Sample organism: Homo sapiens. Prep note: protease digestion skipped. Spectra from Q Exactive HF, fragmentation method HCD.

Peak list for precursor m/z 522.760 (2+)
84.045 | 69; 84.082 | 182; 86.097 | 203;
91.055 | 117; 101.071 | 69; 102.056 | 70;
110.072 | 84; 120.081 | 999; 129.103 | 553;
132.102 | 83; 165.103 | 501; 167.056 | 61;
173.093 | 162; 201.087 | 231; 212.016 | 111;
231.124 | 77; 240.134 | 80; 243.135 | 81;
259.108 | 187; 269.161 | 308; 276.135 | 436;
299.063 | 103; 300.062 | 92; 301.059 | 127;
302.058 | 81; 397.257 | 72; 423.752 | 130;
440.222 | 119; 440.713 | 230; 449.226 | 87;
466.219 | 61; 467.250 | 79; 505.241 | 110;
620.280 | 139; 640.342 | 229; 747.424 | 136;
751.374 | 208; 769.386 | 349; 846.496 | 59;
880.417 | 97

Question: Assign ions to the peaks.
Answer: 120.081 [Imm-F], 276.135 [b2], 769.386 [y7], 269.161 [y2], 440.713 [y8-NH3++], 640.342 [y6], 751.374 [y7-H2O], 86.097 [Imm-L/I], 259.108 [b2-NH3], 84.082 [Imm-K-NH3], 440.222 [y8-H2O++], 880.417 [y8-NH3], 449.226 [y8++], 110.072 [Imm-H], 132.102 [y1], 397.257 [y3], 102.056 [Imm-E], 101.071 [Imm-Q], 84.045 [Imm-E-H2O]

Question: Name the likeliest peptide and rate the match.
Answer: FQEGGEKHL
Conf.: 0.99
Other contenders: none in contention

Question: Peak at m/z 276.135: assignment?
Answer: What appears at m/z 276.135 is b2, namely the first 2 residues (FQ), charge 1+.